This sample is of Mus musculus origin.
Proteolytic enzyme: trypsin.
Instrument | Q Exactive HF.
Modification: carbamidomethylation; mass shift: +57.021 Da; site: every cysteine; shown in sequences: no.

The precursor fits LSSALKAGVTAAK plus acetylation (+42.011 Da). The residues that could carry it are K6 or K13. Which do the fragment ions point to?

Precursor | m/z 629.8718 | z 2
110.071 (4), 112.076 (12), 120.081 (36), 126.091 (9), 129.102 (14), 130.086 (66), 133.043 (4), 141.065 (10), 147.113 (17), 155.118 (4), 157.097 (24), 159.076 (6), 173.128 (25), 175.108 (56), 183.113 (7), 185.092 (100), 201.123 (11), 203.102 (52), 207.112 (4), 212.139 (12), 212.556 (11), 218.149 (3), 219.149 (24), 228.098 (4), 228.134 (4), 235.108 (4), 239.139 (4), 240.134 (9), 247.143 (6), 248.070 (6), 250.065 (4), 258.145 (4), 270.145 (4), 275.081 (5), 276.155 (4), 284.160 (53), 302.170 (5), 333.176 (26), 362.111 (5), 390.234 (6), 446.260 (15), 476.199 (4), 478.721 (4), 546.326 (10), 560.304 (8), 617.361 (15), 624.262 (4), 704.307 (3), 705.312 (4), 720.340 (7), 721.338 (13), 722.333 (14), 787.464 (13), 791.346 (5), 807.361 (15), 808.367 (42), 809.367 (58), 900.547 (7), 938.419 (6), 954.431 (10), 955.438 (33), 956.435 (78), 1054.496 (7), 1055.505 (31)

The fragment evidence, y1 at 147.113, y6 at 546.326 and y7 at 617.361, agrees with K6 but not with K13. The site is K6, that is, LSSALK[Acetyl]AGVTAAK.

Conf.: 0.99
Peak identities: [(126.091, "Imm-K(ac)-NH3"), (129.102, "y1-H2O"), (130.086, "y1-NH3"), (147.113, "y1"), (173.128, "a2"), (183.113, "b2-H2O"), (201.123, "b2"), (218.149, "y2"), (270.145, "b3-H2O"), (390.234, "y4"), (546.326, "y6"), (617.361, "y7"), (787.464, "y8"), (900.547, "y9")]
Looks chimeric with: TTVFSCNLGEK, charge 2, m/z 628.30; its peaks: b2 203.102, y2 276.155, b3 302.170, y3 333.176, y4 446.260, y5 560.304, y7 807.361, y8 954.431